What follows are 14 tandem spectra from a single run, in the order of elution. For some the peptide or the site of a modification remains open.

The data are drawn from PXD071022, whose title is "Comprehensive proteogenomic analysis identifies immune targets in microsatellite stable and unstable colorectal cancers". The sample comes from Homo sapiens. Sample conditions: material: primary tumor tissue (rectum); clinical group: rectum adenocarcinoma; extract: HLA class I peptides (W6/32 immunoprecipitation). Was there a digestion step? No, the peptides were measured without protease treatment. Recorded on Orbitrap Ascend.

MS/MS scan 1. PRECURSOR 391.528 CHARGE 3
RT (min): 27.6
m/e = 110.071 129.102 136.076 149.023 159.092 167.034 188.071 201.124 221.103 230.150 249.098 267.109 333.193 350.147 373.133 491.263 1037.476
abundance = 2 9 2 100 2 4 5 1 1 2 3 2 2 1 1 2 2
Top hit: VEHTNTGTKW (toss-up, 60%)
Explained peaks:
  333.193 y2
  491.263 y4
  201.124 a2
  110.071 Imm-H
  159.092 Imm-W

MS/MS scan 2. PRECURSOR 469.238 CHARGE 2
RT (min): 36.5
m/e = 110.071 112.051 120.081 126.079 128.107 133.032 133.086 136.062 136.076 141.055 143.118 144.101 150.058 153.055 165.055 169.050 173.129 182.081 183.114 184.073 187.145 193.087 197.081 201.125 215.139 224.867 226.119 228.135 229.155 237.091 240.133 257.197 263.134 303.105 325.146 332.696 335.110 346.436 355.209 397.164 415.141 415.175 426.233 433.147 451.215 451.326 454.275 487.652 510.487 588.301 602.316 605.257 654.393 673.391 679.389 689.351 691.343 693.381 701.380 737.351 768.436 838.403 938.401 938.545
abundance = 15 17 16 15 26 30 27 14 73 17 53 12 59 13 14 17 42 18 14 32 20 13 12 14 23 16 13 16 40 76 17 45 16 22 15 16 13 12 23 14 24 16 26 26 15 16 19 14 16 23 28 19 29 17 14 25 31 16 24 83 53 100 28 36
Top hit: VTDKSGISM (near certain, 99%)
Chemical formula: C38H68N10O15S
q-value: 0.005
Explained peaks:
  150.058 y1
  237.091 y2
  737.351 y7
  838.403 y8
  201.125 b2
  588.301 b6
  701.380 b7
  183.114 b2-H2O
  426.233 b4-H2O
  173.129 a2
  673.391 a7

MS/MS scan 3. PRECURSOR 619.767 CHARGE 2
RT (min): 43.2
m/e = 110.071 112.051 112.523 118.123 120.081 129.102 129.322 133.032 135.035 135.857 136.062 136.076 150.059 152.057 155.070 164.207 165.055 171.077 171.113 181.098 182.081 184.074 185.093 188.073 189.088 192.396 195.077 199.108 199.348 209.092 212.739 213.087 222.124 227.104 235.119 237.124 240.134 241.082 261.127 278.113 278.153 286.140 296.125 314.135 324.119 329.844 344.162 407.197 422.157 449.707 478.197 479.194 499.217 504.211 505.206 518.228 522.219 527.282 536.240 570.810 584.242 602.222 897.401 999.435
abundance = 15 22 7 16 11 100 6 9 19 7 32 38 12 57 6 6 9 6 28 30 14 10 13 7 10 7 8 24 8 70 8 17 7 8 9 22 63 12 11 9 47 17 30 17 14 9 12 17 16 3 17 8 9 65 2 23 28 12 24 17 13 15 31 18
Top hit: EPDPTYEEKM (near certain, 99%)
Chemical formula: C53H79N11O21S
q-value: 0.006
Explained peaks:
  150.059 y1
  278.153 y2
  407.197 y3
  536.240 y4
  897.401 y7
  227.104 b2
  261.127 y2-NH3
  518.228 y4-H2O
  209.092 b2-H2O
  324.119 b3-H2O
  522.219 b5-H2O
  199.108 a2
  314.135 a3
  422.157 internal YEE
  136.076 Imm-Y

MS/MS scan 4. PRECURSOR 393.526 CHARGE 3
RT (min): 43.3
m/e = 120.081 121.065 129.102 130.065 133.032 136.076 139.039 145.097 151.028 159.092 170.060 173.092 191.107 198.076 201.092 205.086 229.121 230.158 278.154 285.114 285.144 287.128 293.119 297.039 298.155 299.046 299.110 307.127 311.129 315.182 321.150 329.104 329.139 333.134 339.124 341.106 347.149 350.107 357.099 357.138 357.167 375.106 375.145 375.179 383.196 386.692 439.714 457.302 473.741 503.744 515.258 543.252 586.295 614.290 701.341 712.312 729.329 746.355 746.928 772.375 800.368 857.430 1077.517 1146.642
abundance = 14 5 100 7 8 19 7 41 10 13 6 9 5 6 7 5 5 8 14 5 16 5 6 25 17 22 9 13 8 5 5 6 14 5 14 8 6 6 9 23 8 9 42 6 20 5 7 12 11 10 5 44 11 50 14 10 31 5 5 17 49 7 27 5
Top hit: TAQREEWKM (very likely, 85%)
Chemical formula: C50H79N15O16S
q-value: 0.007
Explained peaks:
  278.154 y2
  439.714 y6 2+
  503.744 y7 2+
  1077.517 y8
  173.092 b2
  586.295 b5
  515.258 b8 2+
  145.097 a2
  159.092 Imm-W

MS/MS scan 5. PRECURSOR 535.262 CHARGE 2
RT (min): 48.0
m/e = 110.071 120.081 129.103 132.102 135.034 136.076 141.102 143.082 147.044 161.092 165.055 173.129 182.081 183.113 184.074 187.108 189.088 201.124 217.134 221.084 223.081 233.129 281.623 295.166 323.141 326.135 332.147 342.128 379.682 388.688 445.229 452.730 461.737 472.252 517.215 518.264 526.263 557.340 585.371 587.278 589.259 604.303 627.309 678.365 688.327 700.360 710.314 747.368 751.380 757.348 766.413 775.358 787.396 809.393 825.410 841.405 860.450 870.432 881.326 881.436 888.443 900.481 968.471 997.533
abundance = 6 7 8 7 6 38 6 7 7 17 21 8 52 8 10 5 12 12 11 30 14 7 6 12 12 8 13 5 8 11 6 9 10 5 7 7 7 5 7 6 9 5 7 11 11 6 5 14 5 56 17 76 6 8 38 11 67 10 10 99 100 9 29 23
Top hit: TSDERVSIY (near certain, 99%)
Chemical formula: C45H72N12O18
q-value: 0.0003
Explained peaks:
  182.081 y1
  295.166 y2
  766.413 y6
  881.436 y7
  968.471 y8
  189.088 b2
  589.259 b5
  688.327 b6
  775.358 b7
  888.443 b8
  757.348 b7-H2O
  870.432 b8-H2O
  161.092 a2
  747.368 a7
  860.450 a8
  173.129 internal SI-CO
  183.113 internal SI-H2O
  187.108 internal VS
  201.124 internal SI
  472.252 internal ERVS
  136.076 Imm-Y

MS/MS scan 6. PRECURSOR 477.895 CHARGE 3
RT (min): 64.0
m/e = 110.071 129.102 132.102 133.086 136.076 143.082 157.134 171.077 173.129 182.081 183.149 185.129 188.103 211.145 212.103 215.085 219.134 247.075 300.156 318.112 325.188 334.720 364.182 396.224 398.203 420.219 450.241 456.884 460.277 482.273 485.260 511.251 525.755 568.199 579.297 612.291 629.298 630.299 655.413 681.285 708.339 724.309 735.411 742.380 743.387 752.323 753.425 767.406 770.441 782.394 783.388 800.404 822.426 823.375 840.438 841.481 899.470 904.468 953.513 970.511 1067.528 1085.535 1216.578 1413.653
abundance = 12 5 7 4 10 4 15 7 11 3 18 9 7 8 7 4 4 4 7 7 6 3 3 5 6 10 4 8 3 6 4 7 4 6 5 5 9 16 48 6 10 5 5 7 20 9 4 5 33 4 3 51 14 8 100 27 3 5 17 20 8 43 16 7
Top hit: NTMDAVPRIDHY (near certain, 99%)
Chemical formula: C61H94N18O20S
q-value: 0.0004
Explained peaks:
  182.081 y1
  800.404 y6
  899.470 y7
  450.241 y7 2+
  970.511 y8
  1085.535 y9
  1216.578 y10
  782.394 y6-H2O
  1067.528 y9-H2O
  188.103 a2
  318.112 internal MDA
  482.273 internal PRID
  110.071 Imm-H
  136.076 Imm-Y

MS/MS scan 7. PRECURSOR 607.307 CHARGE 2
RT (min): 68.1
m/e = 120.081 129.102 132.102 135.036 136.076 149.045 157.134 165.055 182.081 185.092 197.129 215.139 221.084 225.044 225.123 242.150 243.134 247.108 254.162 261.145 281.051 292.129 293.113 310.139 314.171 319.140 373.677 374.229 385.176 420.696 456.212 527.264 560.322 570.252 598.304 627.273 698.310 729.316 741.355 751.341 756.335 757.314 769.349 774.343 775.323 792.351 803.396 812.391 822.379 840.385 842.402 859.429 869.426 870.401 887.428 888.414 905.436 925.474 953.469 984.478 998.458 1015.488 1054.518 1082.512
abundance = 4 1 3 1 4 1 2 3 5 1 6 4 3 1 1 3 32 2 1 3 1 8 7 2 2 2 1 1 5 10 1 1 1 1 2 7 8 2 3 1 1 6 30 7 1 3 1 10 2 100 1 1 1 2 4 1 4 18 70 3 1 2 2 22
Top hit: RPEEDAAALEL (near certain, 99%)
Chemical formula: C51H84N14O20
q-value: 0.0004
Explained peaks:
  132.102 y1
  261.145 y2
  374.229 y3
  254.162 b2
  627.273 b5
  698.310 b6
  769.349 b7
  385.176 b7 2+
  840.385 b8
  420.696 b8 2+
  953.469 b9
  1082.512 b10
  243.134 y2-H2O
  751.341 b7-H2O
  822.379 b8-H2O
  741.355 a7
  812.391 a8
  925.474 a9
  1054.518 a10
  598.304 prec-H2O 2+
  314.171 internal ALE

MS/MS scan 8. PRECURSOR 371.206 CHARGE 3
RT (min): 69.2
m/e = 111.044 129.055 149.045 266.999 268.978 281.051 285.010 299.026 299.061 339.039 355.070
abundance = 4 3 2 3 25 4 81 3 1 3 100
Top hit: LPMIKEHIM (toss-up, 60%)
Explained peaks: nothing assigned

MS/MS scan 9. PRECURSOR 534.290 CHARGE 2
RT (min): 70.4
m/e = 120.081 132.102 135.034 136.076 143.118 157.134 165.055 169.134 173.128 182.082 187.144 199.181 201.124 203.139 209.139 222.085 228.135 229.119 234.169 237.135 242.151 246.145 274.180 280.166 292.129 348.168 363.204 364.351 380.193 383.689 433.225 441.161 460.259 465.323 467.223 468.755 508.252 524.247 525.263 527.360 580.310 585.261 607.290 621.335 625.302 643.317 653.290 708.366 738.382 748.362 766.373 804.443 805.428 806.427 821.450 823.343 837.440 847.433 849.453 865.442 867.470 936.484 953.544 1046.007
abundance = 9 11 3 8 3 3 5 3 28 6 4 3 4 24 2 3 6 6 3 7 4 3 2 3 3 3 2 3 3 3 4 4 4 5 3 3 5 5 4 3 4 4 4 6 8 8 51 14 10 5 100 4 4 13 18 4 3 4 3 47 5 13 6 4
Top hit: HVETGEIVAL (near certain, 99%)
Chemical formula: C47H78N12O16
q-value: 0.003
Explained peaks:
  132.102 y1
  203.139 y2
  237.135 b2
  467.223 b4
  524.247 b5
  653.290 b6
  766.373 b7
  383.689 b7 2+
  865.442 b8
  433.225 b8 2+
  936.484 b9
  348.168 b3-H2O
  748.362 b7-H2O
  847.433 b8-H2O
  209.139 a2
  738.382 a7
  201.124 internal VE-CO
  229.119 internal VE

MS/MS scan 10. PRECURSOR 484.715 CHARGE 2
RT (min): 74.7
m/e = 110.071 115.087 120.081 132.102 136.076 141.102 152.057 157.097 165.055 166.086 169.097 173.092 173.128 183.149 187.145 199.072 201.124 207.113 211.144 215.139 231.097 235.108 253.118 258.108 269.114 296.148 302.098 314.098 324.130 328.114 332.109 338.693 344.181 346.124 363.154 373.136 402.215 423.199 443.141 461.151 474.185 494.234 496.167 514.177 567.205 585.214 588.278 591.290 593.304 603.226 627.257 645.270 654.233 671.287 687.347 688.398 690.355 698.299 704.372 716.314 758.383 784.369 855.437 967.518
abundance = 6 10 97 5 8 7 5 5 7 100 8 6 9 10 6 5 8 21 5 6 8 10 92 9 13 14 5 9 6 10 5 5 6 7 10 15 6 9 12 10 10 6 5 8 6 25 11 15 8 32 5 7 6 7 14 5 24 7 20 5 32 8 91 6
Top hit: AADDTEISF (very likely, 90%); ATADDELSF (long shot, 5%)
Different peptides fit this precursor.
Chemical formula: C41H61N9O18
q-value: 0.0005
Explained peaks, taking the likeliest candidate:
  166.086 y1
  253.118 y2
  258.108 b3
  373.136 b4
  474.185 b5
  603.226 b6
  716.314 b7
  235.108 y2-H2O
  585.214 b6-H2O
  698.299 b7-H2O
  115.087 a2
  173.128 internal IS-CO
  201.124 internal IS
  231.097 internal TE
  302.098 internal ADD
  314.098 internal DDT-H2O
  328.114 internal DTE-H2O
  332.109 internal DDT
  344.181 internal TEI
  346.124 internal DTE
  461.151 internal DDTE
  120.081 Imm-F
Likely co-fragmented peptide: LPAVGEHVF (2+, m/z 484.76): b2 211.144, y3 402.215, y5 588.278, y6 687.347, b7 704.372, y7 758.383, y8 855.437

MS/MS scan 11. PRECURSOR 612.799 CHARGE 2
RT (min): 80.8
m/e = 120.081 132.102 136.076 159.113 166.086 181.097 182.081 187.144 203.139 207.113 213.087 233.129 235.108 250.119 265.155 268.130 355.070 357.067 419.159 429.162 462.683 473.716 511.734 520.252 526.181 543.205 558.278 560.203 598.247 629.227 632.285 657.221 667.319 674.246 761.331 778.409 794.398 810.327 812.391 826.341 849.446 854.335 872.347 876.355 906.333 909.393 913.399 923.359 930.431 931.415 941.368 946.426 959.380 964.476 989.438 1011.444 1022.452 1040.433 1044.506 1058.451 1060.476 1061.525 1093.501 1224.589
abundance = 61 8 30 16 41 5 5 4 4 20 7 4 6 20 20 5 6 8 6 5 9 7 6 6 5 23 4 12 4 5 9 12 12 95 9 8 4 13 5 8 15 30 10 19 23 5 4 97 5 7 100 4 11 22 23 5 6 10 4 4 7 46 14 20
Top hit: YPDAFVREDL (near certain, 99%)
Chemical formula: C56H81N13O18
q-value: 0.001
Explained peaks:
  132.102 y1
  778.409 y6
  849.446 y7
  964.476 y8
  1061.525 y9
  1093.501 b9
  1044.506 y9-NH3
  233.129 a2
  1224.589 prec
  120.081 Imm-F
  136.076 Imm-Y
Likely co-fragmented peptide: MPDSENPTSVF (2+, m/z 612.27): y1 166.086, y2 265.155, b5 560.203, b6 674.246, b8 872.347, b9 959.380, b10 1058.451

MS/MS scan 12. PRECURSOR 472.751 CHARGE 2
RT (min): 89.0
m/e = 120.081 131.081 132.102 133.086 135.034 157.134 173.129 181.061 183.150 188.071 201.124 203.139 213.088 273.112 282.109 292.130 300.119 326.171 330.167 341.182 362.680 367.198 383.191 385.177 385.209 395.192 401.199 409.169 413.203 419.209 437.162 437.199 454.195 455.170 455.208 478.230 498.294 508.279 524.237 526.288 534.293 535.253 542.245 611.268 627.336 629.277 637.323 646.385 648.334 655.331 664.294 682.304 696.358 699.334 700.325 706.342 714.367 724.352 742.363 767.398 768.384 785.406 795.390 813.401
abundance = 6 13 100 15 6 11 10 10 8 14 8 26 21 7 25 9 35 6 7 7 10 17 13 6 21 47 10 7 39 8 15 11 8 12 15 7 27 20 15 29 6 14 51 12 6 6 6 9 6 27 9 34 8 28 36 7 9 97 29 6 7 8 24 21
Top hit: PVSELESAI (toss-up, 55%); LPDSIESAL (long shot, 35%)
Different peptides fit this precursor.
Explained peaks, taking the likeliest candidate:
  132.102 y1
  203.139 y2
  413.203 b4
  526.288 b5
  655.331 b6
  742.363 b7
  813.401 b8
  401.199 y4-H2O
  395.192 b4-H2O
  508.279 b5-H2O
  637.323 b6-H2O
  724.352 b7-H2O
  795.390 b8-H2O
  385.209 a4
  498.294 a5
  627.336 a6
  714.367 a7
  785.406 a8
  330.167 internal SEL

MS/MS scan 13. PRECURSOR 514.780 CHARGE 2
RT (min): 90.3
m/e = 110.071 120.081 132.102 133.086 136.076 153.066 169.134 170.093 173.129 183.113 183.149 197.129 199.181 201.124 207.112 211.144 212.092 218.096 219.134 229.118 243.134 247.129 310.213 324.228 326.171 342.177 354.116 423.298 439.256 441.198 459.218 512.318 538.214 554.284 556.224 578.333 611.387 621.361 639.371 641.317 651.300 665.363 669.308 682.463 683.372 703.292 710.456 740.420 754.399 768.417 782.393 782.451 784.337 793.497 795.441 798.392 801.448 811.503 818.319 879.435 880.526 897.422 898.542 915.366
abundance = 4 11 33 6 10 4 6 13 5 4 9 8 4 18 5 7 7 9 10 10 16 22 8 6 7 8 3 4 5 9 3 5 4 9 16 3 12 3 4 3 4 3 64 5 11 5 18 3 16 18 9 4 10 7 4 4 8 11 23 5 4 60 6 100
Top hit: VPILSEEEL (very likely, 90%)
Chemical formula: C46H77N9O17
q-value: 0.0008
Explained peaks:
  132.102 y1
  197.129 b2
  310.213 b3
  423.298 b4
  639.371 b6
  768.417 b7
  243.134 y2-H2O
  621.361 b6-H2O
  169.134 a2
  740.420 a7

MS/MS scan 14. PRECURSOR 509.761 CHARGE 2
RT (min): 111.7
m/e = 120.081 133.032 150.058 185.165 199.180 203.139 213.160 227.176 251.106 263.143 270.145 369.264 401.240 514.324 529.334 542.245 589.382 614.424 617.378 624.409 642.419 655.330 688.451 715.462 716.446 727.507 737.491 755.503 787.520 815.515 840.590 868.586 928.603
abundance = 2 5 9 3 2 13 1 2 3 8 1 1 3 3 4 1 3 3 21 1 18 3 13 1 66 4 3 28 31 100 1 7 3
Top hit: SPVEELLTM (very likely, 90%)
Chemical formula: C44H75N9O16S
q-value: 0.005
Explained peaks:
  150.058 y1
  251.106 y2
  542.245 b5
  655.330 b6
Likely co-fragmented peptide: RLLSFVVLA (2+, m/z 509.33): y2 203.139, b5 617.378, b6 716.446, b7 815.515, b8 928.603